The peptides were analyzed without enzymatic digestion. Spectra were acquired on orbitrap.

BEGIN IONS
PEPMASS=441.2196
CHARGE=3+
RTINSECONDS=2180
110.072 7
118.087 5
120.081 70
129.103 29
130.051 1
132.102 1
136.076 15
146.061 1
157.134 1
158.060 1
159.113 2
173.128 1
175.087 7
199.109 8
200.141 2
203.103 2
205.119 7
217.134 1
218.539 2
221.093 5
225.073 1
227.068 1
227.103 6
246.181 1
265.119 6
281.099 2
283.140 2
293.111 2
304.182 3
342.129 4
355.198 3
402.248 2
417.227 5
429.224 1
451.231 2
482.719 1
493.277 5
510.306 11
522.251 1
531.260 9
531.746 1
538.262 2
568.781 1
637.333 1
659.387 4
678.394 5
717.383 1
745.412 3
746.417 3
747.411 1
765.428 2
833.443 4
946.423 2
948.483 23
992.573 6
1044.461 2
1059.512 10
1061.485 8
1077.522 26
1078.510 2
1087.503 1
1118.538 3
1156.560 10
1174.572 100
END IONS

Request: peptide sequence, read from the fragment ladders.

The neutral mass of the precursor (m/z 441.2196, 3+) is 1320.637 Da.

y series, read from the C-terminus, beginning at water plus a proton (19.018):
y1 132.102: +113.084 = L/I
y3 402.248: +270.146 = possibly N + R
y5 659.387: +257.139 = possibly E + K, or R + T
y6 746.417: +87.030 = S
y7 833.443: +87.026 = S
y8 948.483: +115.040 = D
y9 1077.522: +129.039 = E
y10 1174.572: +97.050 = P
MH+ minus the last y ion: 147.07 = F

That gives FPEDSS[257.139][270.146]L; these steps do not settle the rest. Read L as L or I.

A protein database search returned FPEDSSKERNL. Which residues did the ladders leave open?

257.139 Da is KE, whose residues add up to 257.138.
270.146 Da is RN, whose residues add up to 270.144.
The whole peptide comes to 1320.631 Da, against 1320.637 measured.

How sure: almost certain, 99%
Interpreted peaks: 132.102 y1 | 402.248 y3 | 659.387 y5 | 746.417 y6 | 833.443 y7 | 417.227 y7(2+) | 948.483 y8 | 1077.522 y9 | 1174.572 y10 | 1059.512 y9-18 | 1156.560 y10-18 | 217.134 a2 | 199.109 internal-PE-28 | 227.103 internal-PE | 342.129 internal-PED | 120.081 imm. F